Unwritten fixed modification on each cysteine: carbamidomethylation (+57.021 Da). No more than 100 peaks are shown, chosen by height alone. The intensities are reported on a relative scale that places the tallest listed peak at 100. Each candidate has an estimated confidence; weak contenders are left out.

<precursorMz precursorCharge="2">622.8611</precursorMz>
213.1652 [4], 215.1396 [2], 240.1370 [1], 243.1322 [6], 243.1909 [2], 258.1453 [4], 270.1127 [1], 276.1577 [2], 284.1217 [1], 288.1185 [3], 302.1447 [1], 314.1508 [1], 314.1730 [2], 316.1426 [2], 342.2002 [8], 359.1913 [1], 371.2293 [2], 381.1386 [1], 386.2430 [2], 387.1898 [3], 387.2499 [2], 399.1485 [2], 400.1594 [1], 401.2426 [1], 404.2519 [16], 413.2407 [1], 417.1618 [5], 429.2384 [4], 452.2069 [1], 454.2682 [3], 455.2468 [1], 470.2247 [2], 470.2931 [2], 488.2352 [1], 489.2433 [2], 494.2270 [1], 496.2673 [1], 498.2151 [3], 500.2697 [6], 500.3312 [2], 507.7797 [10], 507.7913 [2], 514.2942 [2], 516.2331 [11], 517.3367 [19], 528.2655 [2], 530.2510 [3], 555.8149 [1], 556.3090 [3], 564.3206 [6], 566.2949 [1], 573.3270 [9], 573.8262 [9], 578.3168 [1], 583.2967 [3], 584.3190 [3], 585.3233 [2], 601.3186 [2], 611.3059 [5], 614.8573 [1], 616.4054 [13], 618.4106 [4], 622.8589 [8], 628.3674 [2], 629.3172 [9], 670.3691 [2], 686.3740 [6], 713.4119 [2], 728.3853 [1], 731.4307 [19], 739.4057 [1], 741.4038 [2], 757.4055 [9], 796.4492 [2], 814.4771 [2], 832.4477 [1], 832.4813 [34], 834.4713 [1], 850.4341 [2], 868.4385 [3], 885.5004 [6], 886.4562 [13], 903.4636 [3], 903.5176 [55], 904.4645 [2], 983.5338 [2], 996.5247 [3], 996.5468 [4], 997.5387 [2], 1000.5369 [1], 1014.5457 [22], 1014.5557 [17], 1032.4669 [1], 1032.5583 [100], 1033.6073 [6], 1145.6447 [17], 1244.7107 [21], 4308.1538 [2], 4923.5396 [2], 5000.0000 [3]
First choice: VLEATDVIKEK
Confidence: almost certain
Mods: none | Mass error: +4.2 ppm | Explained intensity: 69% | Bond coverage: 9 of 10 | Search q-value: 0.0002 | Measured neutral mass: 1243.708 Da
Peak annotations: y2 = 276.16, y3 = 404.25, y4 = 517.34, y5 = 616.41, y6 = 731.43, y7 = 832.48, y8 = 903.52, y9 = 1032.56, y10 = 1145.64, y10^2 = 573.33, b3 = 342.20, b4 = 413.24, b5 = 514.29, b6 = 629.32, b7 = 728.39, y2-H2O = 258.15, y3-H2O = 386.24, y7-H2O = 814.48, y8-H2O = 885.50, y9-H2O = 1014.55, y9-H2O^2 = 507.78, y10-H2O^2 = 564.32, b6-H2O = 611.31, a6 = 601.32, p^2 = 622.86, p = 1244.71, int ATD = 288.12, int LEA = 314.17, int IKE = 371.23, int ATDV = 387.19, int EATD = 417.16, int TDVI = 429.24, y10^2 isotope = 573.83

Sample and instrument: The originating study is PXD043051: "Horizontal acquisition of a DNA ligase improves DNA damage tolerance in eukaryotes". The material is from Adineta vaga. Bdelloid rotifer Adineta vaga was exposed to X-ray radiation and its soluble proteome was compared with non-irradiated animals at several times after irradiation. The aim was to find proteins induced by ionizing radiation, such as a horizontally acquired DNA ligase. Conditions of this sample: material: whole animal soluble protein extract. Digestion was done with trypsin. Run on timsTOF Pro.